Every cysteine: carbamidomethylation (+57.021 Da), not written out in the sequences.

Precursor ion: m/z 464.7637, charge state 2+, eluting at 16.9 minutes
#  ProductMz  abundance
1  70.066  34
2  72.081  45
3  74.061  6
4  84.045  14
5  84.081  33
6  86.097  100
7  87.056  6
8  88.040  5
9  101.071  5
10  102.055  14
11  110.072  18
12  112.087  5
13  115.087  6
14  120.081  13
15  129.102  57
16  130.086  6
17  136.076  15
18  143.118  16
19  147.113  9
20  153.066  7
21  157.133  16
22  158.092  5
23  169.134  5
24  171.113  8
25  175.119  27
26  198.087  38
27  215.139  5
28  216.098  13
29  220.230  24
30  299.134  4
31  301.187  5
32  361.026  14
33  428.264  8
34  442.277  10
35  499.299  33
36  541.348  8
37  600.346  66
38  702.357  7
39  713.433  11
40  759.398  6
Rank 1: GSAITGPVAR (99%)
PTMs: none
Calculated mass: 927.5138 Da
Share of listed intensity explained: 58%
Bonds covered: 5 of 9
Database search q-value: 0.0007
Species: Plasmodium falciparum
Precursor neutral mass: 927.513 Da
Residues the ladder does not order: G1-A3, P7-A9
Assignments: 70.066 (P immonium), 72.081 (V immonium), 74.061 (T immonium), 86.097 (L/I immonium), 112.087 (R-NH3 immonium), 143.118 (int. VA-CO), 158.092 (y1-NH3), 171.113 (int. VA), 175.119 (y1), 198.087 (b3-H2O), 215.139 (int. IT), 216.098 (b3), 442.277 (y4), 499.299 (y5), 600.346 (y6), 713.433 (y7)

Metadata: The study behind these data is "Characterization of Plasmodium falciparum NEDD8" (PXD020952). organism=Plasmodium falciparum D10. Sample details: strain: D10; material: asexual erythrocytic stage parasites (saponin-isolated); genotype: expressing HA-tagged PfNEDD8; treatment: anti-HA immunoprecipitation; medium: RPMI1640-albumax in human erythrocytes; time: asynchronous culture; extract: anti-HA immunoprecipitate, in-gel trypsin digest. Proteolytic enzyme: trypsin. The fragmentation method was HCD, and the measurements were made on Q Exactive HF.